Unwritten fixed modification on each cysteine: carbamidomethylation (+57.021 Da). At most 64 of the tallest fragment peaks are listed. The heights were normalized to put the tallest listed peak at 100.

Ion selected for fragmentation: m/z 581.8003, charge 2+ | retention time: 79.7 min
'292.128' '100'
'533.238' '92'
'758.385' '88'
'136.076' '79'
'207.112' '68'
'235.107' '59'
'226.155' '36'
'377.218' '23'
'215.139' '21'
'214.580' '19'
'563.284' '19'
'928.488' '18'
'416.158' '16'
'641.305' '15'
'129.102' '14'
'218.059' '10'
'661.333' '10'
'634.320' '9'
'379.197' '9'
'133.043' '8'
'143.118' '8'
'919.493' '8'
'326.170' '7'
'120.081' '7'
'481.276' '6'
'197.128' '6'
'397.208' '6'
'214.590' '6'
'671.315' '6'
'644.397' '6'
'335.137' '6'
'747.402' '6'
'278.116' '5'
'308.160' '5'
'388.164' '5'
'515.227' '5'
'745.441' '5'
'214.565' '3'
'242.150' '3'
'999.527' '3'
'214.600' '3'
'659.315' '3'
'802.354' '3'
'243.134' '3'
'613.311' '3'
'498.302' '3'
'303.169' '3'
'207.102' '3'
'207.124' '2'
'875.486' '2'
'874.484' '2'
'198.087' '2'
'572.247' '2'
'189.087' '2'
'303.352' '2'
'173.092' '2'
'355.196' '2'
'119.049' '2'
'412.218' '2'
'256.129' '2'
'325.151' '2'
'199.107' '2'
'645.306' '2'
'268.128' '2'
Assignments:
ion	m/z
C(cam) immonium	133.043
Y immonium	136.076
PT internal	199.107
a2	207.112
GC internal	218.059
PK internal	226.155
b2	235.107
AGL internal	242.150
PTG internal	256.129
y2	278.116
b3	292.128
y3	335.137
PTGC internal	416.158
PKPTG internal	481.276
y5-18	515.227
y5	533.238
PKPTGC internal	641.305
y6	661.333
y7	758.385
y9	928.488
y10	999.527
Candidate sequences:
1. YAGLPKPTGCV (99%)
Monoisotopic mass: 1161.5852 Da
Error: +0.7 ppm
Matched intensity: 72%
Cleavages seen: 8 of 10
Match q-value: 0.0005

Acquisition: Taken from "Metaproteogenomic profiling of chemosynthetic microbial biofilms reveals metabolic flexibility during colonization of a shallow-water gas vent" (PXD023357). Proteins were proteolysed with trypsin.